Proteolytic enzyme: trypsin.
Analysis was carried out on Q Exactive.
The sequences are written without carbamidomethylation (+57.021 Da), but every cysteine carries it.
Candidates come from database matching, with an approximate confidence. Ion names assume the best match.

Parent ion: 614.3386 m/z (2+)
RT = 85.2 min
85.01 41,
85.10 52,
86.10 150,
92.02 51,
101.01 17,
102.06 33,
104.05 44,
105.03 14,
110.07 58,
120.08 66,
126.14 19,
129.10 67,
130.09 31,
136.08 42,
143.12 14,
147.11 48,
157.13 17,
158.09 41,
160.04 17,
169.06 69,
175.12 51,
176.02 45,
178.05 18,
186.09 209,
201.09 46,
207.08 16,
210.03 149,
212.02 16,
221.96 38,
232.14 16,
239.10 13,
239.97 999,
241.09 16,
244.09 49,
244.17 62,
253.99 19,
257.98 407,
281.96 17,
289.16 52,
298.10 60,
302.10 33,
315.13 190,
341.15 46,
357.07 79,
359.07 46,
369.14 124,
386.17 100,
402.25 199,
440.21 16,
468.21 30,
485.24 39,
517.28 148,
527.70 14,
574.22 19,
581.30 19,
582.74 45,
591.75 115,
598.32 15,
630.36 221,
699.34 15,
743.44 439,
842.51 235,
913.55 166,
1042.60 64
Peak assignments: 86.10 -> L/I immonium, 102.06 -> E immonium, 158.09 -> a2, 169.06 -> b2-17, 175.12 -> y1, 186.09 -> b2, 201.09 -> EA internal, 232.14 -> y2, 244.09 -> NE internal, 289.16 -> y3, 298.10 -> b3-17, 315.13 -> b3, 369.14 -> b4-17, 386.17 -> b4, 402.25 -> y4, 468.21 -> b5-17, 485.24 -> b5, 517.28 -> y5, 581.30 -> b6-17, 598.32 -> b6, 630.36 -> y6, 743.44 -> y7, 842.51 -> y8, 913.55 -> y9, 1042.60 -> y10
Possible peptides: {"ANEAVLIDIGGR": "99%"}
PTMs: none; Formula: C52H90N16O18; Calculated monoisotopic mass: 1226.6619 Da; Precursor error: +0.6 ppm; Share of listed intensity explained: 49%; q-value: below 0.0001; Neutral mass: 1226.663 Da; Order taken from the database: A1-N2